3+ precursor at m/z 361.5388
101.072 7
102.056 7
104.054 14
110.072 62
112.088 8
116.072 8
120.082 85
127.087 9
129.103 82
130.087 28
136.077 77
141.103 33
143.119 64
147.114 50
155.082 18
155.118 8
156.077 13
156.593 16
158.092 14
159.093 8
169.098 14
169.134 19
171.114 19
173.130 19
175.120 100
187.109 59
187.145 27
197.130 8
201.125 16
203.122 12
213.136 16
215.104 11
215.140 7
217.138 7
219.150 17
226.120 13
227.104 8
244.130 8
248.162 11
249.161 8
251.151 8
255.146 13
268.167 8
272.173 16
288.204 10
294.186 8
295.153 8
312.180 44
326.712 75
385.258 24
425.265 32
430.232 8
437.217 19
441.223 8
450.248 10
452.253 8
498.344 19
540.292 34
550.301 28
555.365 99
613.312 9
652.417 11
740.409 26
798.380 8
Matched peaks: y1 = 175.120, immonium H = 110.072, y2 = 312.180, y4 = 540.292, y3 = 425.265, y6 = 740.409, y3^2+ = 213.136, y2^2+ = 156.593, y1-17 = 158.092, b2-18 = 226.120, b2 = 244.130, y2-17 = 295.153, immonium R-17 = 112.088, b2-17 = 227.104, b4 = 430.232
Call: KDVSLDLHR (prob. 0.99)
Modified residues: none
Calculated monoisotopic mass: 1081.5880 Da
Error: +6.1 ppm
Intensity explained: 26%
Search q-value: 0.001
From protein: Mitochondrial 37S ribosomal protein MRPS16 (CAALFM_C701020CA, A0A1D8PQR2)
Protein positions: 103-111
Protein's organism: Candida albicans
Observed mass: 1081.595 Da
Order not fixed by the main ion series: K1-D2

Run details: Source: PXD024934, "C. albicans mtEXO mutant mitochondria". Sample source (organism): Candida albicans. The sample: material: isolated mitochondria; extract: FASP trypsin digest. Proteins were cut into peptides with trypsin. Instrument used: LTQ Orbitrap Elite. Fragmentation used: HCD.